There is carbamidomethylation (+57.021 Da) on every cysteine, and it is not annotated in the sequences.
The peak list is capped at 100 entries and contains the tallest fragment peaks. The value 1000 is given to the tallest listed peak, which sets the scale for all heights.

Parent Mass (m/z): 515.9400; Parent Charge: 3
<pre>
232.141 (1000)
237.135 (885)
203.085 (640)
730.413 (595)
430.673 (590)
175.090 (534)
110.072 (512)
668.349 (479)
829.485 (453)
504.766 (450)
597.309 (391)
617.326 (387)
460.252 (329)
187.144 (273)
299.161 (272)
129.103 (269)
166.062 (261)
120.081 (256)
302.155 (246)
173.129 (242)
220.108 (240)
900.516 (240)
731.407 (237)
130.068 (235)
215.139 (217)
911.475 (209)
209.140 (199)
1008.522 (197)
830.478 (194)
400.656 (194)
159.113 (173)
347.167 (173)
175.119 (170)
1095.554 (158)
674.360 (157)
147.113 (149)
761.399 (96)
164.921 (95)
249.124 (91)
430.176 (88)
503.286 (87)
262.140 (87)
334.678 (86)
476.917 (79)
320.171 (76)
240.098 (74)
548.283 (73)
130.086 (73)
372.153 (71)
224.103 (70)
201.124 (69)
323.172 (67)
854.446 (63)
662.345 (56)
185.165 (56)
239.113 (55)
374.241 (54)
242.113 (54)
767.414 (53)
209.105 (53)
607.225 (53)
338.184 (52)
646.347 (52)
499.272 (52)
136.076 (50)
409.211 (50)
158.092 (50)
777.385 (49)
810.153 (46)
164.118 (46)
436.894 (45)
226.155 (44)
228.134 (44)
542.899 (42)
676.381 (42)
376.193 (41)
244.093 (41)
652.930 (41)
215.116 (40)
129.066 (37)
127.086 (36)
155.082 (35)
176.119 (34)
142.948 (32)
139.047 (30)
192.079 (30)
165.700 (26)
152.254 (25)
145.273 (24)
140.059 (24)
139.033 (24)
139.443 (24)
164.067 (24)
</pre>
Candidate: VHTLSPGSVAHLDGR
Chance of being right: 90%
Modified residues: none | Calculated mass: 1544.8059 Da | Precursor error: -5.0 ppm | Matched intensity: 48% | Protein: Pro-interleukin-16 (IL16, Q14005) | Protein positions: 384-398 | Protein's organism: Homo sapiens
Fragment ions:
* 110.072 = H immonium
* 127.086 = int PG-CO
* 155.082 = int PG
* 158.092 = y1-NH3
* 173.129 = int LS-CO
* 175.119 = y1
* 187.144 = int TL-CO
* 201.124 = int LS
* 209.105 = int AH
* 209.140 = a2
* 215.116 = y2-NH3
* 215.139 = int TL
* 224.103 = int SPG-H2O
* 232.141 = y2
* 237.135 = b2
* 239.113 = int HT
* 242.113 = int SPG
* 299.161 = y5 2+
* 320.171 = b3-H2O
* 334.678 = y6 2+
* 338.184 = b3
* 347.167 = y3
* 460.252 = y4
* 504.766 = y10 2+
* 548.283 = y11 2+
* 597.309 = y5
* 646.347 = y13-H2O 2+
* 668.349 = y6
* 674.360 = b7-H2O
* 761.399 = b8-H2O
* 767.414 = y7
* 854.446 = y8
* 911.475 = y9
* 1008.522 = y10
* 1095.554 = y11

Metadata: Material from Homo sapiens was analysed. The peptide ions were fragmented by HCD.